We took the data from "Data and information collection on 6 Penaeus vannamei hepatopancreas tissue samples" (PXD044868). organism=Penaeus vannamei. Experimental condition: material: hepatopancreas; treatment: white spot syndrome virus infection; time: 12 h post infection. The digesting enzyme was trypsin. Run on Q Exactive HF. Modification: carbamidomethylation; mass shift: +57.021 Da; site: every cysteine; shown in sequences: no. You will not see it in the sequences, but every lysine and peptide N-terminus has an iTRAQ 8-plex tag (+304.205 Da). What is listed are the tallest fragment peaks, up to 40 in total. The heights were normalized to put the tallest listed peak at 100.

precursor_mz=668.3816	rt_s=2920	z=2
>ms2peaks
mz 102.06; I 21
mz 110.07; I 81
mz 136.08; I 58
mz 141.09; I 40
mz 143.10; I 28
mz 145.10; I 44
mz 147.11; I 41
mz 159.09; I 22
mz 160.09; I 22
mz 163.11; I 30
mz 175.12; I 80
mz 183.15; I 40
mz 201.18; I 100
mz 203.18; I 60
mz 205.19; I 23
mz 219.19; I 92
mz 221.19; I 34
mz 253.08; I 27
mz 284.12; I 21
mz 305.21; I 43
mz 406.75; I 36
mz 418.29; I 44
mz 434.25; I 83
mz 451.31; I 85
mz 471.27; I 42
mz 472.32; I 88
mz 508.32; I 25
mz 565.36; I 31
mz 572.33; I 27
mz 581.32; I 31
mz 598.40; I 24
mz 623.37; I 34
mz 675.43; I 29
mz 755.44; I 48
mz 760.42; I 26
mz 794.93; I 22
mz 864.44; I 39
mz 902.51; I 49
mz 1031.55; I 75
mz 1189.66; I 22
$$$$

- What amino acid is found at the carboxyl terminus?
  R (arginine).

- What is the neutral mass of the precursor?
  Neutral mass: 1334.749 Da; formula: (m/z − 1.00728) × 2.

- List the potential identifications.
  EFPADLLAR - 0.98

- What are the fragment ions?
  472.32: y4+, 434.25: b1+, 175.12: y1+, 902.51: y8+, 755.44: y7+, 864.44: b5+, 581.32: b2+, 102.06: Imm-E, 284.12: int PAD

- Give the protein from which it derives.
  Alpha glucosidase (glu, Q9NFY8), residues 707 to 715.

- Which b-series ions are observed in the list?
  b1, b2 and b5.

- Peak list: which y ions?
  y1, y4, y7 and y8.

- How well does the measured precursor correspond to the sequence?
  Error -1.1 ppm vs. calculated m/z 668.3823.